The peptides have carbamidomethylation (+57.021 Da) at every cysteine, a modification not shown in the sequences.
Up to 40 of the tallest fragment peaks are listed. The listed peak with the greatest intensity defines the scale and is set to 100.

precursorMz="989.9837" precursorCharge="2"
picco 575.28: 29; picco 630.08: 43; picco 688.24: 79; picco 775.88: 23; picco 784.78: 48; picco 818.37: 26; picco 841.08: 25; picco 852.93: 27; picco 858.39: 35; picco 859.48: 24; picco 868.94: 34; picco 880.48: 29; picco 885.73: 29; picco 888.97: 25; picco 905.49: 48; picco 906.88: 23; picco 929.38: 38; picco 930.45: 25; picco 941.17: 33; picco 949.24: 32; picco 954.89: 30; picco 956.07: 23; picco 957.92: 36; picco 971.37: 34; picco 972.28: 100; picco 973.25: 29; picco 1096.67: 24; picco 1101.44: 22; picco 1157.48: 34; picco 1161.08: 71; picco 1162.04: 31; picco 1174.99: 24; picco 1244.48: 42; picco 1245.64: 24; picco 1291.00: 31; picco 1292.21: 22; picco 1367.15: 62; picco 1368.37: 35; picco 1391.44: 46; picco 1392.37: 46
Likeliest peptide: DDIDEM[+15.9949]SGGNAAVLTTIIK [90%]
Mods: oxidation on M6; Monoisotopic mass: 1977.9565 Da; Mass error: -1.8 ppm; Stretches of unproven order: D1-I3, D4-E5, G8-N10, A12-V13, T15-K19
Assigned peaks: 575.28 -> y5 | 688.24 -> y6 | 858.39 -> y8 | 929.38 -> y9 | 1157.48 -> y12 | 1244.48 -> y13 | 1391.44 -> y14 | 818.37 -> y16^2 | 859.48 -> y8 13C | 930.45 -> y9 13C | 1245.64 -> y13 13C | 1392.37 -> y14 13C

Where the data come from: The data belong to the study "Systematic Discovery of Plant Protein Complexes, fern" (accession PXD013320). organism=Ceratopteris richardii. Experimental condition: run type: fraction series; material: frond extract; extract: native extract, size exclusion chromatography. The digesting enzyme was trypsin. The spectra were recorded on Orbitrap Fusion. Low-resolution MS/MS; allow 0.5 m/z on fragment masses.